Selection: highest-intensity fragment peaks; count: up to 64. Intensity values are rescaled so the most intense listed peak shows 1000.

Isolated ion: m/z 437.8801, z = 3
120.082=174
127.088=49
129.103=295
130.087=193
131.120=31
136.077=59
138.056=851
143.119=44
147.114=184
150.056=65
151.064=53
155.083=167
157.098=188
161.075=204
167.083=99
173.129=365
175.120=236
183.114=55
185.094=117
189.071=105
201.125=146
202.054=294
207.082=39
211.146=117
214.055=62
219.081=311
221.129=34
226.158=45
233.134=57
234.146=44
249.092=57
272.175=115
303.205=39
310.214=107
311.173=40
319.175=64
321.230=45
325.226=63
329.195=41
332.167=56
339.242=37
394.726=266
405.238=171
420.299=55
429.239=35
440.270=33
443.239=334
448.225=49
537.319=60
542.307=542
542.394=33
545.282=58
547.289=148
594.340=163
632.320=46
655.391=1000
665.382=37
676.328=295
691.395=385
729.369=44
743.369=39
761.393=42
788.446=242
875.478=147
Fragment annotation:
mz,ion
147.11,y1 +K
303.21,y3 +GV
440.27,y4 +H
537.32,y5 +P
594.34,y6 +G
691.40,y7 +P
788.45,y8 +P
394.73,y8^2
875.48,y9 +S
189.07,b2 +GM
129.10,y1-H2O
130.09,y1-NH3
429.24,y9-H2O^2
161.08,a2
Best hit: GMTM(ox)SPPGPHGVK
Probability correct: 95%
Modifications: oxidation on M4; Monoisotopic mass: 1310.6111 Da; Precursor error: +5.6 ppm; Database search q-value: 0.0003; Source protein: Aconitate hydratase 1 (ACO1, Q42560); Protein positions: 655-667; Precursor neutral mass: 1310.618 Da; Residues the ladder does not order: G1-M2, T3-M4, G11-V12

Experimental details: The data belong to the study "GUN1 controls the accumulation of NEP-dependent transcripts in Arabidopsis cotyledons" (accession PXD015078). The sample was taken from Arabidopsis thaliana. The sample: strain: Col-0; genotype: wild type; material: seedlings (cotyledons); treatment: lincomycin; time: 6 days after sowing; extract: soluble protein fraction. Digestion was done with trypsin. Recorded on Q Exactive.